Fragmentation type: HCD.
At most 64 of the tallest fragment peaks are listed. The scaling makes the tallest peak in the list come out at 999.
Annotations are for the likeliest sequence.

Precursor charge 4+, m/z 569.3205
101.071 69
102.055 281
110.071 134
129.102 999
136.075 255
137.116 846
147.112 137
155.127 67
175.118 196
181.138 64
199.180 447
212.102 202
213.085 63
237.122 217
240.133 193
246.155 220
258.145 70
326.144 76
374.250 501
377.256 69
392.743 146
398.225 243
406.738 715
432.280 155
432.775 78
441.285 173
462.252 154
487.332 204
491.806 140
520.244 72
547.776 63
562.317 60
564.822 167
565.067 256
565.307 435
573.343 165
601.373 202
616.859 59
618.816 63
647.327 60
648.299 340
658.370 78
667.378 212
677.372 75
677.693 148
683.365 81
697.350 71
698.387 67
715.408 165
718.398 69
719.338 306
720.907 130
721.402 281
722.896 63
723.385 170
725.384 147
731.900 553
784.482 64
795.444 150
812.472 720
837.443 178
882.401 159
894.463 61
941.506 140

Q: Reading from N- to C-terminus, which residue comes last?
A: R, arginine.

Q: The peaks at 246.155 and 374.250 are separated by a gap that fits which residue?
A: Gap 128.095: lysine (K), residue mass 128.095.

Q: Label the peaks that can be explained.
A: 812.472 y7; 406.738 y7(2+); 731.900 b12(2+); 374.250 y3; 199.180 a2; 565.307 y10(2+); 102.055 imm. E; 565.067 parent-NH3(4+); 136.075 imm. Y; 398.225 y7-NH3(2+); 246.155 y2; 667.378 b11(2+); 487.332 y4; 601.373 y5; 212.102 PN internal; 175.118 y1; 837.443 b14(2+); 441.285 b7(2+); 723.385 b12-NH3(2+); 564.822 parent-H2O(4+); 573.343 b9(2+); 715.408 y6; 432.280 b7-H2O(2+); 462.252 y8-H2O(2+); 795.444 y7-NH3; 941.506 y8; 491.806 b8(2+); 683.365 y17(3+); 432.775 b7-NH3(2+); 658.370 b11-H2O(2+); 326.144 PNN internal; 697.350 y12(2+); 377.256 b6(2+); 101.071 imm. Q; 698.387 y6-NH3; 722.896 b12-H2O(2+); 894.463 b15(2+); 616.859 b10(2+)

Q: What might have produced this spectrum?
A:
1. LIKRNKQTYSTEPNNLKAR 99%

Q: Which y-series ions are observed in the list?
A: y1, y2, y3, y4, y5, y6, y7, y8, y10, y12 and y17.